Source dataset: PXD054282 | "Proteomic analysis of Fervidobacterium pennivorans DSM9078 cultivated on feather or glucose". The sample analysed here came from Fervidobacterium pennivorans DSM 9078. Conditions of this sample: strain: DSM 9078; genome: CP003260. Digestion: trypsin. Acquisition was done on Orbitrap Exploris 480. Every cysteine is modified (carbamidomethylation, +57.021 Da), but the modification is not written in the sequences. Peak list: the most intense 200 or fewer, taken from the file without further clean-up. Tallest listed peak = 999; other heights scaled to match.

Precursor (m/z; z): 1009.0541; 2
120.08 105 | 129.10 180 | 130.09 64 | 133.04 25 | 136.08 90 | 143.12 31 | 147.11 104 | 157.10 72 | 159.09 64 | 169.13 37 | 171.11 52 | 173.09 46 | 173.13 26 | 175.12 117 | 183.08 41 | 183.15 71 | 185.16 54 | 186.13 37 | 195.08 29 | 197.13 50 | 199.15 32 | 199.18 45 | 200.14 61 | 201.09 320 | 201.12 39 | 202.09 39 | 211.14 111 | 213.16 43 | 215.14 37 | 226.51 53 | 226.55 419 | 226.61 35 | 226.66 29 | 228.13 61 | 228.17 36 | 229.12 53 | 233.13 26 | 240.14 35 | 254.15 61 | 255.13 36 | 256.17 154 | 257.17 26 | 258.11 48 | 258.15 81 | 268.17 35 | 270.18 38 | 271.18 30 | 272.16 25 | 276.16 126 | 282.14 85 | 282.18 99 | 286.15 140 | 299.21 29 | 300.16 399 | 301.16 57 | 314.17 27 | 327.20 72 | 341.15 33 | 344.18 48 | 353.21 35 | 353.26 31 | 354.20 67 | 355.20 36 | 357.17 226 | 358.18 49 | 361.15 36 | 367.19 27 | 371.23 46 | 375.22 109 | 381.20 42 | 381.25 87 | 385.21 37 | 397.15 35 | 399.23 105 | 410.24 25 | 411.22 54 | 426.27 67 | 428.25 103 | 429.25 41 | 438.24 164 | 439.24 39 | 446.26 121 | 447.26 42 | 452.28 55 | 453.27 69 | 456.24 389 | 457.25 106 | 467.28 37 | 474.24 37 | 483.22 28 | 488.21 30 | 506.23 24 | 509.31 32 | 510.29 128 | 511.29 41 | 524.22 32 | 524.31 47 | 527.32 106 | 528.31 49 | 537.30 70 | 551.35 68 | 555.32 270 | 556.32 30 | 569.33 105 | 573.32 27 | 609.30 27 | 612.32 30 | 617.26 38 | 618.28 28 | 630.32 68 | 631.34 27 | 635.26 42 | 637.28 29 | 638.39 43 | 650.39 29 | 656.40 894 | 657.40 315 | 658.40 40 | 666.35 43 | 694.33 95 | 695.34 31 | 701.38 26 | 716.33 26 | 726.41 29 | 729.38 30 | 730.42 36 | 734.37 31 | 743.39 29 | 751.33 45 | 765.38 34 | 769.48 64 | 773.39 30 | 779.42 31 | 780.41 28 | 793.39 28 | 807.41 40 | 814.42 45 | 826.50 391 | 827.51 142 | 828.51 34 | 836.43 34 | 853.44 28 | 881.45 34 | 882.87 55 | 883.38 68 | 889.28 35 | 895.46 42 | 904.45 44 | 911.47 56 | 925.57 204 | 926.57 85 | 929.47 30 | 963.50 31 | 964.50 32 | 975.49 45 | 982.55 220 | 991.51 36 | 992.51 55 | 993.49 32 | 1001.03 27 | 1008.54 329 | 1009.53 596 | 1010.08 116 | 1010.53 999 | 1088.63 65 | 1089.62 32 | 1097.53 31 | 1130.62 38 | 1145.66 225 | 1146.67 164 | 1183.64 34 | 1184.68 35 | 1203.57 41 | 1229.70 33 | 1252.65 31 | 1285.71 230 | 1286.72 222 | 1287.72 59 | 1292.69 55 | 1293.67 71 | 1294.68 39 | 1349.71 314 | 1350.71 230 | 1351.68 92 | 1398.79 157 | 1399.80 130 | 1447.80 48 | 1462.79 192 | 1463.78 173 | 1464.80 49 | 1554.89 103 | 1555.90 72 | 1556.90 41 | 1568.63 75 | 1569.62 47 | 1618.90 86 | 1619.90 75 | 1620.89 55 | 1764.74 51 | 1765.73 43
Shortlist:
1) EAVVGVIGM(ox)GYVGLPLAVEK (prob. 99%)
Error: -1.4 ppm | Explained intensity: 55% | Bond coverage: 17 of 19 | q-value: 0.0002 | Source protein: Nucleotide sugar dehydrogenase (Ferpe_0090, H9U9Q9)
Peaks accounted for:
ion	m/z
y1-H2O	129.10
y1-NH3	130.09
imm Y	136.08
internal AV-CO	143.12
y1	147.11
internal VG	157.10
internal AV	171.11
a2	173.09
b2-H2O	183.08
internal LP-CO	183.15
internal VI-CO	185.16
internal VV	199.15
b2	201.09
internal VE-CO	201.12
b2 isotope	202.09
internal LP	211.14
internal VI	213.16
internal VE	229.12
internal VVG	256.17
internal VVG isotope	257.17
y2-H2O	258.15
internal GLP	268.17
internal AVV	270.18
a3	272.16
y2	276.16
b3-H2O	282.14
internal PLA	282.18
b3	300.16
b3 isotope	301.16
internal AVVG	327.20
a4	371.23
y3	375.22
internal GLPL	381.25
b4	399.23
y4-H2O	428.25
y4-H2O isotope	429.25
b5-H2O	438.24
b5-H2O isotope	439.24
y4	446.26
y4 isotope	447.26
b5	456.24
b5 isotope	457.25
internal PLAVE	510.29
a6	527.32
b6-H2O	537.30
b6	555.32
b6 isotope	556.32
y6-H2O	638.39
b7-H2O	650.39
y6	656.40
y6 isotope	657.40
y6 2nd isotope	658.40
y13-H2O²⁺	666.35
y7	769.48
y8	826.50
y8 isotope	827.51
y8 2nd isotope	828.51
b10-H2O	911.47
y9	925.57
y9 isotope	926.57
b10	929.47
y10	1088.63
y11	1145.66
y11 isotope	1146.67
y13-CH4SO	1285.71
y13-CH4SO isotope	1286.72
y13-CH4SO 2nd isotope	1287.72
y12	1292.69
y13	1349.71
y13 isotope	1350.71
y14-CH4SO	1398.79
y14-CH4SO isotope	1399.80
y14	1462.79
y14 isotope	1463.78
y16-CH4SO	1554.89
y16-CH4SO isotope	1555.90
y16-CH4SO 2nd isotope	1556.90
y16	1618.90
y16 isotope	1619.90
y16 2nd isotope	1620.89